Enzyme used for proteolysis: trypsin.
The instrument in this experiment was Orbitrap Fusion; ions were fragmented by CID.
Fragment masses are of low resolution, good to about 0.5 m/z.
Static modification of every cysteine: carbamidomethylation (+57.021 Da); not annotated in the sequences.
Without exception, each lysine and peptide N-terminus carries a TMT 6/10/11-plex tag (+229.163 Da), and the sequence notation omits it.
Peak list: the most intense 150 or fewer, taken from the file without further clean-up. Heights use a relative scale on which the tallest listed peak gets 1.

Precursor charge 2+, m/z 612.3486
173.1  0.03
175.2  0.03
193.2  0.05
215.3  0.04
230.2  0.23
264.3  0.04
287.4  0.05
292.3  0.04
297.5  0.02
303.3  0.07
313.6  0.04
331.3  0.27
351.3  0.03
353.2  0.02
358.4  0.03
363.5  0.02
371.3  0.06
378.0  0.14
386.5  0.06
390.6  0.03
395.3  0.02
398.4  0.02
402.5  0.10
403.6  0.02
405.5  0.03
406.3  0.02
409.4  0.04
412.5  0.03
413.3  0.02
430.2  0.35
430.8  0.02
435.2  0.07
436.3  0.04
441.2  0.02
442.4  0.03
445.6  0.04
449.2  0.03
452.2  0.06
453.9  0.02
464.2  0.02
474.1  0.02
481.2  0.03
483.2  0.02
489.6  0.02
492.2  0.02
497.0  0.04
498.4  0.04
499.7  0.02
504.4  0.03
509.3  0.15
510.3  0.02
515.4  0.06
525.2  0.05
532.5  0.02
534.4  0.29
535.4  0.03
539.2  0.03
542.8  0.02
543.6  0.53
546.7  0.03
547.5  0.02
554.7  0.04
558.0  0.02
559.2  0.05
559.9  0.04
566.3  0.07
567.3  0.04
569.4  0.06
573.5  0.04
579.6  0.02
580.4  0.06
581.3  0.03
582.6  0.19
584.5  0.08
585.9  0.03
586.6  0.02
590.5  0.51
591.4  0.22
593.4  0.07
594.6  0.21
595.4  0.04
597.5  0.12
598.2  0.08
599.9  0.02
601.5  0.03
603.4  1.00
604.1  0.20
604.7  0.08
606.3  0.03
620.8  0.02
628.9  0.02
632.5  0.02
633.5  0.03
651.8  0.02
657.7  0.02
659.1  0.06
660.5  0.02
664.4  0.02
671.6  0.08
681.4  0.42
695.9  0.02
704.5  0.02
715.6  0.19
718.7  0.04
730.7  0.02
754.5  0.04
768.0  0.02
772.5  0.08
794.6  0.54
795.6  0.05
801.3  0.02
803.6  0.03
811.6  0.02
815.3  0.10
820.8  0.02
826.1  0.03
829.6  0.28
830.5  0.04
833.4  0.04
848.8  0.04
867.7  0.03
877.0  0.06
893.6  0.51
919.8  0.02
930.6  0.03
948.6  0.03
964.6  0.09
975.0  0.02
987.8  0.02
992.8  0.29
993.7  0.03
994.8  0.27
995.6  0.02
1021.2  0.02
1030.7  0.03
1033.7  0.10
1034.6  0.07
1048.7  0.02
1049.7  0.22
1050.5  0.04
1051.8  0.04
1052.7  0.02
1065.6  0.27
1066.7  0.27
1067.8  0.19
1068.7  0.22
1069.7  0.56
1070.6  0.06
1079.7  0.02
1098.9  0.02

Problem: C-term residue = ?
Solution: Arginine, symbol R.

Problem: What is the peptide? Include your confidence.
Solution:
1. TVIATGGYGR, probability 99%

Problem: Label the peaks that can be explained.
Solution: 175.2 (y1 +R); 395.3 (y3 +YG); 509.3 (y5 +GG); 681.4 (y7 +AT); 794.6 (y8 +I); 893.6 (y9 +V); 331.3 (b1 +T); 430.2 (b2 +V); 543.6 (b3 +I); 715.6 (b5 +AT); 772.5 (b6 +G); 829.6 (b7 +G); 992.8 (b8 +Y); 1049.7 (b9 +G); 754.5 (b6-H2O); 303.3 (a1); 402.5 (a2); 515.4 (a3); 964.6 (a8); 603.4 (p-H2O++); 510.3 (y5 isotope); 795.6 (y8 isotope); 830.5 (b7 isotope); 993.7 (b8 isotope); 1050.5 (b9 isotope)

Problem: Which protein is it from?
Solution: Succinate dehydrogenase [ubiquinone] flavoprotein subunit, mitochondrial (Sdha, Q8K2B3), residues 252 to 261.

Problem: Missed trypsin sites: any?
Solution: None were missed.

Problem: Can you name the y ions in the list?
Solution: y1, y3, y5, y7, y8 and y9.

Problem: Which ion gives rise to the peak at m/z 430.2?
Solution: Identity of m/z 430.2: b2 - the first 2 residues (TV), charge 1+.